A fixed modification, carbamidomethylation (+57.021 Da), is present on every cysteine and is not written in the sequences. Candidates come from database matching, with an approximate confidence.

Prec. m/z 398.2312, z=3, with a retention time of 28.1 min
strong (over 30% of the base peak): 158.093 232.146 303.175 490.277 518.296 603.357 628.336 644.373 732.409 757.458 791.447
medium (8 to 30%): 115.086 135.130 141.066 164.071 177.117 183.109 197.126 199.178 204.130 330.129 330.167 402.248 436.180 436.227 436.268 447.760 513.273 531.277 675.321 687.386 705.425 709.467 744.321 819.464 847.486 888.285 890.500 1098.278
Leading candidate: NALHLLEVAGR 99%
Elemental formula: C52H89N17O15
Mass error: -0.5 ppm
Matched intensity: 42%
Bonds covered: 5 of 10
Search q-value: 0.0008
Protein: Inosine nucleosidase (LOC101515014, A0A1S2Y1X6)
Position in protein: 53-63
Taxon: Cicer arietinum
Neutral mass: 1191.672 Da
Order not fixed by the main ion series: N1-L3, L6-E7, A9-R11
Fragment ions: 303.175 [y3] | 158.093 [a2] | 757.458 [y7] | 791.447 [b7] | 644.373 [y6] | 402.248 [y4] | 447.760 [y8²⁺] | 513.273 [y5-H2O] | 436.227 [b4] | 890.500 [b8]

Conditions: Taxonomy: Cicer arietinum. The proteins had been digested by trypsin. Acquired on TripleTOF 6600.